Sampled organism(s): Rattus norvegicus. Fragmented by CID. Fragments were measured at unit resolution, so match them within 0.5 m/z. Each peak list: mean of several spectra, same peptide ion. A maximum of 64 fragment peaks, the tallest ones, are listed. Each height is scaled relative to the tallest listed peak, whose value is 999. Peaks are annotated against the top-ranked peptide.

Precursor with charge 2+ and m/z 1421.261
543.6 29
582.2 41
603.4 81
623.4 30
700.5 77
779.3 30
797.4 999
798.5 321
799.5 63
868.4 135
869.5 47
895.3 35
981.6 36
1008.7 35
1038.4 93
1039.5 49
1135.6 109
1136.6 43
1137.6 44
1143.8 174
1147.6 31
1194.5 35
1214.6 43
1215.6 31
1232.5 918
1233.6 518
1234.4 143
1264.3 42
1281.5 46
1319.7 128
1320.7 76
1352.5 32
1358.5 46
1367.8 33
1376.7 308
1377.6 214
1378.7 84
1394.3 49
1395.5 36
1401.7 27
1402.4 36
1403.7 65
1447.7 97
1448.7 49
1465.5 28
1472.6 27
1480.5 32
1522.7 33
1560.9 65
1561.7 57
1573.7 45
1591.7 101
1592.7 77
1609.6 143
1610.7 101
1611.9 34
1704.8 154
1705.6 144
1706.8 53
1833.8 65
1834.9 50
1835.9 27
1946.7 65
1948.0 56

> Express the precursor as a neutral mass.
Take the m/z, subtract 1.00728, multiply what remains by 2, and you get 2840.507 Da.

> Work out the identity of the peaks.
603.4 (y5); 700.5 (y6 +P); 797.4 (y7 +P); 868.4 (y8 +A); 981.6 (y9 +L); 1038.4 (y10 +G); 1135.6 (y11 +P); 1232.5 (y12 +P); 1319.7 (y13 +S); 1376.7 (y14 +G); 1447.7 (y15 +A); 1560.9 (y16 +L); 1704.8 (y18 +GS); 1833.8 (y19 +E); 1143.8 (y23 2+); 895.3 (b8); 1137.6 (b10 +LE); 1194.5 (b11 +G); 1281.5 (b12 +S); 1522.7 (b15 +LAG); 1609.6 (b16 +S); 779.3 (y7-H2O); 1214.6 (y12-H2O); 1591.7 (b16-H2O); 798.5 (y7 M+1); 869.5 (y8 M+1); 1039.5 (y10 M+1); 1136.6 (y11 M+1); 1233.6 (y12 M+1); 1320.7 (y13 M+1); 1377.6 (y14 M+1); 1448.7 (y15 M+1); 1592.7 (b16-H2O M+1); 1610.7 (b16 M+1); 1834.9 (y19 M+1)

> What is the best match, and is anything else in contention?
ALELEPLELEGSLAGSPPGLAPPPPPHR
ID confidence: 99%
Alternatives: none found

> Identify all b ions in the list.
b8, b10, b11, b12, b15 and b16.